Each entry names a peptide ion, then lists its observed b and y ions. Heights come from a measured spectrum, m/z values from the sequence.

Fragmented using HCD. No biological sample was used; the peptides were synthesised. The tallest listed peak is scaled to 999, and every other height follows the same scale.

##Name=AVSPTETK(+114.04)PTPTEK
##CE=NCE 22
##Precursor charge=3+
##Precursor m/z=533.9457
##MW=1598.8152
171.113=160 <b2+>; 258.145=50 <b3+>; 336.682=40 <y6++>;
456.245=20 <b5+>; 464.740=30 <b8++>; 474.256=30 <y4+>;
508.275=10 <y8++>; 623.320=20 <y10++>; 662.841=10 <b12++>;
671.846=200 <y11++>; 672.356=270 <y6+>; 715.362=999 <y12++>;
764.896=20 <y13++>; 928.473=10 <b8+>

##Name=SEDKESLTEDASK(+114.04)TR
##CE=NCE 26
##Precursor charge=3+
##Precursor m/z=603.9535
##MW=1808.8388
175.119=60 <y1+>; 217.082=260 <b2+>; 259.656=10 <y3++>;
276.167=250 <y2+>; 303.172=100 <y4++>; 332.109=50 <b3+>;
338.643=70 <b6++>; 338.690=130 <y5++>; 395.185=50 <b7++>;
396.204=170 <y6++>; 445.709=140 <b8++>; 460.204=40 <b4+>;
460.725=120 <y7++>; 510.230=70 <b9++>; 511.249=180 <y8++>;
518.305=290 <y3+>; 567.743=430 <b10++>; 589.246=130 <b5+>;
603.262=140 <b11++>; 605.337=999 <y4+>; 611.307=10 <y10++>;
646.778=30 <b12++>; 676.278=90 <b6+>; 676.374=420 <y5+>;
739.876=50 <y12++>; 767.847=40 <b13++>; 789.362=420 <b7+>;
791.401=779 <y6+>; 797.389=360 <y13++>; 818.371=40 <b14++>;
861.911=50 <y14++>; 890.410=220 <b8+>; 920.443=360 <y7+>;
1019.453=80 <b9+>; 1021.491=100 <y8+>; 1134.480=120 <b10+>;
1205.517=40 <b11+>

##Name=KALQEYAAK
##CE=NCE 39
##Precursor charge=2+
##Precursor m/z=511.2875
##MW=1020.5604
147.113=999 <y1+>; 200.139=378 <b2+>; 218.150=864 <y2+>;
289.187=621 <y3+>; 313.223=135 <b3+>; 441.282=54 <b4+>;
452.250=405 <y4+>; 570.325=270 <b5+>; 581.293=324 <y5+>;
709.352=216 <y6+>; 733.388=216 <b6+>; 804.425=243 <b7+>;
822.436=432 <y7+>; 875.462=135 <b8+>; 893.473=513 <y8+>

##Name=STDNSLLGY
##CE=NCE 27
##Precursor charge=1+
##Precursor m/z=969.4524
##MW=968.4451
182.081=55 <y1+>; 189.087=123 <b2+>; 239.103=110 <y2+>;
304.114=137 <b3+>; 352.187=192 <y3+>; 418.157=561 <b4+>;
465.271=137 <y4+>; 505.189=958 <b5+>; 552.303=55 <y5+>;
618.273=999 <b6+>; 731.357=534 <b7+>; 788.378=164 <b8+>